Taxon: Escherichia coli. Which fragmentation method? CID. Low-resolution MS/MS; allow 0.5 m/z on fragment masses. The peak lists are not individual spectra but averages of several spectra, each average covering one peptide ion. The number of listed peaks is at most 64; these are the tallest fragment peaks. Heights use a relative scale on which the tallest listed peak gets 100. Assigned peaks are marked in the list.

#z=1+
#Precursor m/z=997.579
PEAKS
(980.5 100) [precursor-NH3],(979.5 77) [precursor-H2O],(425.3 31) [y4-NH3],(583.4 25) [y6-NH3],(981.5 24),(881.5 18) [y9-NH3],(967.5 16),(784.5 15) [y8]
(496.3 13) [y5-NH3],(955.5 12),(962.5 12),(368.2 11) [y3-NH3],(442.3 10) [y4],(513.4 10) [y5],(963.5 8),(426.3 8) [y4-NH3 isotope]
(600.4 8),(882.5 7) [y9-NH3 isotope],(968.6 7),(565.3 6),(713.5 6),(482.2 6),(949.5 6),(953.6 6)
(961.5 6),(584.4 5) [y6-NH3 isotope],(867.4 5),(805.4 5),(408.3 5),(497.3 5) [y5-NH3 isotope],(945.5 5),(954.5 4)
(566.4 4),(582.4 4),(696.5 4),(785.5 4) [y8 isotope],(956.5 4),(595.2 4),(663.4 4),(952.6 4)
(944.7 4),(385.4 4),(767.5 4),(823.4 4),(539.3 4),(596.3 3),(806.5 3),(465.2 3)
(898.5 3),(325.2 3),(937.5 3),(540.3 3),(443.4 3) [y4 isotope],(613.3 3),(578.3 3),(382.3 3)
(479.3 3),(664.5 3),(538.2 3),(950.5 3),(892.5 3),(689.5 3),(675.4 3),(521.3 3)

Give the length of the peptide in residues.
Peptide length = 10 residues.

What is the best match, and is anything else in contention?
VNAISAGPIR
Certainty: 0.99